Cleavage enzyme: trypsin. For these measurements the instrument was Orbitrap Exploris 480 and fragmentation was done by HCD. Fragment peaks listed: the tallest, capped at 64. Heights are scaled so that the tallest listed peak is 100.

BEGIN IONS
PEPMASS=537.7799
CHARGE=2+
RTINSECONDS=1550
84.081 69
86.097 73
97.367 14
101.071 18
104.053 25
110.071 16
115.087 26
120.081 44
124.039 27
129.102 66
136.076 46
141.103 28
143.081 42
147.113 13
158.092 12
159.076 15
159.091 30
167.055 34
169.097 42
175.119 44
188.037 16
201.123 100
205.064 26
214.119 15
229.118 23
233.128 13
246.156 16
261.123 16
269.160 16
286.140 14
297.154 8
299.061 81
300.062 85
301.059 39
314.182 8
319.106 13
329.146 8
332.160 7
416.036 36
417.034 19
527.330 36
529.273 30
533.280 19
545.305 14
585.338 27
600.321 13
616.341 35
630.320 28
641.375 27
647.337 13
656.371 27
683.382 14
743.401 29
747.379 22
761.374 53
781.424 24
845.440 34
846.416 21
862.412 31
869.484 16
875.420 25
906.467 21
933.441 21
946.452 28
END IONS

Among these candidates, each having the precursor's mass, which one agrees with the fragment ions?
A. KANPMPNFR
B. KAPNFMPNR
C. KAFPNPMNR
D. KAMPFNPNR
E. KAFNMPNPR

Option A, KANPMPNFR. Matched b and y ions per candidate: 6 for A, 3 for B, 3 for C, 4 for D and 3 for E.

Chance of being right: 99%
Marked peaks: 84.08 [K-17 immonium], 104.05 [M immonium], 120.08 [F immonium], 158.09 [y1-17], 175.12 [y1], 297.15 [b3-17], 314.18 [b3], 533.28 [y4], 761.37 [y6], 875.42 [y7], 946.45 [y8]